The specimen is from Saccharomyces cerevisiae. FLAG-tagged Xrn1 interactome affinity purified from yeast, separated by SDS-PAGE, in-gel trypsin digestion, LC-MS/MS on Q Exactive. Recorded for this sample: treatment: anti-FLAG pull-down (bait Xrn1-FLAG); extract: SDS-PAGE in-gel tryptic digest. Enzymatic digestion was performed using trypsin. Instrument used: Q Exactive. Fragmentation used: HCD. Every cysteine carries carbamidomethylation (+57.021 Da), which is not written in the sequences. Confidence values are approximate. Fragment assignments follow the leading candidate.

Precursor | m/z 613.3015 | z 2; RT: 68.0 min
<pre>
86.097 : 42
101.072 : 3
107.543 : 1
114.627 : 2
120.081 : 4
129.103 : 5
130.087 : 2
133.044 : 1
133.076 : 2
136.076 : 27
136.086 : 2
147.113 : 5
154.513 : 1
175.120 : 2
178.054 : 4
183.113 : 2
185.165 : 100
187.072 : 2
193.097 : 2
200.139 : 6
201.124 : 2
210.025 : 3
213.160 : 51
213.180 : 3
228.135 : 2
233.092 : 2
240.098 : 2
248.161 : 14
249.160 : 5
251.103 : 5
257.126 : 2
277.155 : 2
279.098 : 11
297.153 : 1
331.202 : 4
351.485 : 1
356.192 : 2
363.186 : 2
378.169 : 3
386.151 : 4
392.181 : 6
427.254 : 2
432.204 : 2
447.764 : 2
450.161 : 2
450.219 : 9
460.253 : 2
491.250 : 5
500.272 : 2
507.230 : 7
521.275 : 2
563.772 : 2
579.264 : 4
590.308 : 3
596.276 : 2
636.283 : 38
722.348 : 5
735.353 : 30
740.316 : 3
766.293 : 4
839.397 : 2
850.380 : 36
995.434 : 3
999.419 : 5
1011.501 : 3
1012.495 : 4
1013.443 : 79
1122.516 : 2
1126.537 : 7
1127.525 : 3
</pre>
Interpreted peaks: a2 at 185.165, y9 at 1013.443, b2 at 213.160, imm L/I at 86.097, y6 at 636.283, y8 at 850.380, y7 at 735.353, imm Y at 136.076, y2 at 248.161, int YD at 279.098, y4 at 450.219, y9^2 at 507.230, y10 at 1126.537, int LYD at 392.181, int LY-28 at 249.160, int YD-28 at 251.103, y1 at 147.113, y1-18 at 129.103, b4 at 491.250, y5 at 579.264, y9-18 at 995.434, int YDV at 378.169, int LY at 277.155, y10^2 at 563.772, y1-17 at 130.087, y3 at 363.186, y4-18 at 432.204, int GE at 187.072
Likeliest peptide: VLYDVGESDTK (99%)
Molecular formula: C53H84N12O21; Protein's organism: Saccharomyces cerevisiae